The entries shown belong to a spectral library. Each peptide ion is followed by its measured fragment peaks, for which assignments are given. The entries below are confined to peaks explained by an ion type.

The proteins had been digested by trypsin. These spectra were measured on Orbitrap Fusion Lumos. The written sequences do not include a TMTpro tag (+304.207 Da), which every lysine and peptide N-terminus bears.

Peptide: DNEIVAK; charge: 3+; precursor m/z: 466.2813
```text
305.2132	4% intact tag
420.2408	9% b1
451.3189	32% y1
506.2882	3% a2
522.3557	51% y2
534.2829	25% b2
621.4244	25% y3
635.3303	21% a3
646.3013	1% b3-NH3
663.3251	100% b3
748.4141	6% a4
776.4085	21% b4
```
ID confidence: 99%

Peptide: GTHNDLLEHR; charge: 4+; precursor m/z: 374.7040
```text
110.0712	18% imm H
156.5923	4% y2 2+
158.0921	2% y1-NH3
175.1188	13% y1
212.1082	2% y3-H2O 2+
230.0769	3% int. ND
249.0983	4% int. EH-H2O
267.1087	3% int. EH
294.1679	3% y2-H2O
295.1505	3% y2-NH3
300.6747	14% b3 2+
312.1776	29% y2
357.6961	15% b4 2+
362.2357	7% b1
367.1349	4% int. HND
406.2087	4% b5-H2O 2+
406.6963	9% b5-NH3 2+
415.2095	100% b5 2+
423.2092	9% y3-H2O
435.2886	5% a2
441.2198	23% y3
463.2831	13% b2
471.7512	6% b6 2+
554.3030	10% y4
600.3424	3% b3
667.3851	2% y5
782.4153	1% y6
896.4578	2% y7
```
ID confidence: 99%

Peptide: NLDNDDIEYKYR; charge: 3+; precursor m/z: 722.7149
```text
175.1185	49% y1
305.2143	36% intact tag
338.1819	31% y2
419.2581	65% b1
467.2752	33% y4 2+
532.3428	36% b2
588.3401	100% y6 2+
645.8531	45% y7 2+
647.3647	94% b3
760.3864	53% y9 2+
876.4394	29% b5
933.5470	25% y4
991.4616	90% b6
1175.6760	43% y6
```
ID confidence: 99%